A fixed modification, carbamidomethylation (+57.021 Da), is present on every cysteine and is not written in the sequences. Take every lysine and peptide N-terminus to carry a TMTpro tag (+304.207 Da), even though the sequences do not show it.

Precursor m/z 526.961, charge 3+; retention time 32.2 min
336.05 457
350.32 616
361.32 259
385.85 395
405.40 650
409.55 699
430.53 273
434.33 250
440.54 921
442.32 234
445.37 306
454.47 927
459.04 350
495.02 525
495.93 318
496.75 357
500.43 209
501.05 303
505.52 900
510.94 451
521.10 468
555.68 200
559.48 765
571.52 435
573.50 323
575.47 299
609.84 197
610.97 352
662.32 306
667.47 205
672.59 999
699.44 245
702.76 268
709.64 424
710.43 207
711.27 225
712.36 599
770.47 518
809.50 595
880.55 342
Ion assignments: y(4) (430.53); y(5) +E (559.48); y(6) +L (672.59); y(7) +H (809.50); y(7)²⁺ (405.40); y(8) +A (880.55); y(10)²⁺ +HQ (573.50); b(1) +E (434.33); b(2) +H (571.52); b(3) +Q (699.44); b(3)²⁺ (350.32); b(4) +A (770.47); b(4)²⁺ (385.85); b(5)²⁺ +H (454.47); b(6)²⁺ +L (510.94); b(7)²⁺ +E (575.47); b(8)²⁺ +A (610.97); b(9)²⁺ +L (667.47); b(10)²⁺ +A (702.76); precursor-H2O³⁺ (521.10)
Interpretation: EHQAHLEALAR, 0.99
Molecular formula: C62[13C]7H112N20[15N]2O20; Monoisotopic mass: 1577.8599 Da; Explained intensity: 54%; Protein: Coiled-coil domain-containing protein 177 (Ccdc177, Q3UHB8); Taxon: Mus musculus; Measured neutral mass: 1577.861 Da

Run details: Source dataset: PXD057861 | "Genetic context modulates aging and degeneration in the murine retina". Sample organism: Mus musculus. Proteomics part of a multi-omics study of retinal aging across nine genetically diverse mouse strains (C57BL/6J, 129S1/SvImJ, NZO/HlLtJ, WSB/EiJ, CAST/EiJ, PWK/PhJ, NOD/ShiLtJ, A/J, BALB/cJ) at 4, 12 and 18+ months in both sexes. Retinal samples were randomized into TMTpro 16-plex multiplexes with a pooled carrier channel, so each run mixes strains and ages. The sample: material: retina; mixed conditions: nine mouse strains at 4, 12 and 18 months, both sexes, plus pooled carrier channel. The peptides result from digestion with trypsin. Measured on Orbitrap Eclipse (CID). Low-resolution MS/MS; allow 0.5 m/z on fragment masses.